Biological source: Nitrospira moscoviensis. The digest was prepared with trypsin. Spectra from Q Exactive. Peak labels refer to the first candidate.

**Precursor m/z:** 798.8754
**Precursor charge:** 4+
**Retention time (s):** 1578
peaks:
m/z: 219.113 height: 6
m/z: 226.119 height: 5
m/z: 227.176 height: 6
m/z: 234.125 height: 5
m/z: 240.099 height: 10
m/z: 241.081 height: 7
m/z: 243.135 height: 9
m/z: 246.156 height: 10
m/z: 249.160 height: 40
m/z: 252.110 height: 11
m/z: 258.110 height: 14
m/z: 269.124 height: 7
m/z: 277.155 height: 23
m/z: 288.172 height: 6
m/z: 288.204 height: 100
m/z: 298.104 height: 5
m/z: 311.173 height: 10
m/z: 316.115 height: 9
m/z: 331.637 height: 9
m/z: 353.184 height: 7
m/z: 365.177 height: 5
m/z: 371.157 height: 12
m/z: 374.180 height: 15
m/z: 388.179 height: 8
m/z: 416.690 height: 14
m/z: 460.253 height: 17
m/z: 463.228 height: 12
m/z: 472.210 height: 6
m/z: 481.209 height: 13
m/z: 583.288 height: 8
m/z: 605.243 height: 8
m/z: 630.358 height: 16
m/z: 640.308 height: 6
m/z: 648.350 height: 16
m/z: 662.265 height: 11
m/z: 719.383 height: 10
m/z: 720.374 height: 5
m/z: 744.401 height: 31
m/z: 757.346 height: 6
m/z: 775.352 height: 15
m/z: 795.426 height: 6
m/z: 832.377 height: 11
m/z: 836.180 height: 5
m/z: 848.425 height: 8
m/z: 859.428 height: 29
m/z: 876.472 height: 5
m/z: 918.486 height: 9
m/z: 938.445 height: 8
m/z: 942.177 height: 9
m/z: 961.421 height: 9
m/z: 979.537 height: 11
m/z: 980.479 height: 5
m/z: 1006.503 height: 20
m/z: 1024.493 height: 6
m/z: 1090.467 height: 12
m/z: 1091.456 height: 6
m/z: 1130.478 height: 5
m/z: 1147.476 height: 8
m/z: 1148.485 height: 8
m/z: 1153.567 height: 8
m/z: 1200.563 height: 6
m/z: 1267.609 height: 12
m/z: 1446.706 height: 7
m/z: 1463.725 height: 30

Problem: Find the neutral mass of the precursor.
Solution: The m/z less the proton mass (1.00728), all multiplied by 4, is 3191.472 Da.

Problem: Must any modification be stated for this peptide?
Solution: No modification to report.

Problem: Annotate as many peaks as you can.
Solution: y2 at 288.204; y4 at 460.253; y6 at 630.358; y7 at 744.401; y8 at 859.428; y9 at 1006.503; y10 at 1153.567; y11 at 1267.609; y13 at 1463.725; b2 at 252.110; b5 at 605.243; b6 at 662.265; b6++ at 331.637; b7 at 775.352; b7++ at 388.179; b8 at 832.377; b8++ at 416.690; b9 at 961.421; b9++ at 481.209; b10 at 1090.467; b11 at 1147.476; y13-NH3 at 1446.706; y23-H2O++ at 1200.563; b3-H2O at 371.157; b4-H2O at 472.210; b7-H2O at 757.346; internal-GPN at 269.124; internal-GEE-H2O at 298.104; internal-PVN at 311.173; internal-GEE at 316.115; internal-PNGEGK at 583.288; b11 13C at 1148.485

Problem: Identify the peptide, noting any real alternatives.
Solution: HNHTDGLGEEGPNGEGKPVNFFDNGIGDIR
Certainty: firm, 99%
Could also be: nothing close

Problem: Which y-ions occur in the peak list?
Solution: y2, y4, y6, y7, y8, y9, y10, y11 and y13.

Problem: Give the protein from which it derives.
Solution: Transporter (NITMOv2_1616, A0A0K2GAS0), residues 121 to 150.

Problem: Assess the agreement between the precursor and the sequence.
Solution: We calculate m/z 798.8737, so the error is +2.1 ppm.